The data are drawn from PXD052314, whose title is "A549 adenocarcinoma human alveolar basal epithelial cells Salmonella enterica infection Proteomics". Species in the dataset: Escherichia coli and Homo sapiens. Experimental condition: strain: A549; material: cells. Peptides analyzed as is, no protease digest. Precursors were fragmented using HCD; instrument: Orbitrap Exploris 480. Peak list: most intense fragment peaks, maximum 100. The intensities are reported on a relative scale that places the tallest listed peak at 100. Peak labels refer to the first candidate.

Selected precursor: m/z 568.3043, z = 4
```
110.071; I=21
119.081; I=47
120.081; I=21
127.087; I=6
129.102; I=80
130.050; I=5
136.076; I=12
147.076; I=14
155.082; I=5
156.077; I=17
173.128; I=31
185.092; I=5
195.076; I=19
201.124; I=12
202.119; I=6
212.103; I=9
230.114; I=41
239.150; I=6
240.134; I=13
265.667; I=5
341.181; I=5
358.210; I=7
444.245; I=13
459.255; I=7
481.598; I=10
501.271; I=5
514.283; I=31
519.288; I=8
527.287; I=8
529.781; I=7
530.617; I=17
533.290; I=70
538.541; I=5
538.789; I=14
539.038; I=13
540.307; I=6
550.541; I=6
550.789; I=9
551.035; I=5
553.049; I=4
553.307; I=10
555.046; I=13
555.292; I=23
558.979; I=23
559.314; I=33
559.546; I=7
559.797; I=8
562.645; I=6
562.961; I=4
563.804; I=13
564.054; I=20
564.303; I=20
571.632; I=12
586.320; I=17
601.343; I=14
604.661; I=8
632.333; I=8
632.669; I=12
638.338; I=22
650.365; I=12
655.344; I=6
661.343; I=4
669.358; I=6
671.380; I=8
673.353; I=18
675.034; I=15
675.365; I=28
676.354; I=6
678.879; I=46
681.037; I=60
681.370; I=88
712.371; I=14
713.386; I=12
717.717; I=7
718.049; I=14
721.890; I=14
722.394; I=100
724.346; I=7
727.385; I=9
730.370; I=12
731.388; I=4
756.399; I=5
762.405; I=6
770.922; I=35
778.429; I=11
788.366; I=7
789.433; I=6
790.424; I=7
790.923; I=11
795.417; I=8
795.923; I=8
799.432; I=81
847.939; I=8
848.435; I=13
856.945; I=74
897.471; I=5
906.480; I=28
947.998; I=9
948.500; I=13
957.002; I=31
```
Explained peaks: y1+ +Q = 147.076; y6+ = 601.343; y9++ +WRD = 529.781; y10++ +L = 586.320; y11++ +K = 650.365; y12++ +G = 678.879; y13++ +S = 722.394; y14++ +P = 770.922; y14+++ = 514.283; y15++ +G = 799.432; y15+++ = 533.290; y16++ +D = 856.945; y16+++ = 571.632; y17++ +V = 906.480; y17+++ = 604.661; y18++ +T = 957.002; y18+++ = 638.338; y19+++ +K = 681.037; b2+ +TQ = 230.114; b3+ +K = 358.210; b4+ +T = 459.255; b6+ +VD = 673.353; b7+ +G = 730.370; y1-NH3+ = 130.050; y13-H2O++ = 713.386; y14-NH3++ = 762.405; y15-H2O++ = 790.424; y15-NH3++ = 790.923; y16-H2O++ = 847.939; y16-NH3++ = 848.435; y17-H2O++ = 897.471; y18-H2O++ = 947.998; b2-H2O+ = 212.103; b3-NH3+ = 341.181; b6-H2O+ = 655.344; a2+ = 202.119; precursor-H2O++++ = 563.804; precursor-NH3++++ = 564.054; internal GP-CO = 127.087; internal GP = 155.082; internal TV-CO = 173.128; internal PS = 185.092; internal TV = 201.124; internal KTVD = 444.245; precursor-NH3++++ isotope = 564.303; y19+++ isotope = 681.370; y18-H2O++ isotope = 948.500
Plausible peptides:
#1 TQKTVDGPSGKLWRDGRGALQ (0.99)
Formula: C97H160N32O31; Bond coverage: 13 of 20; Protein's organism: Homo sapiens; Neutral mass: 2269.188 Da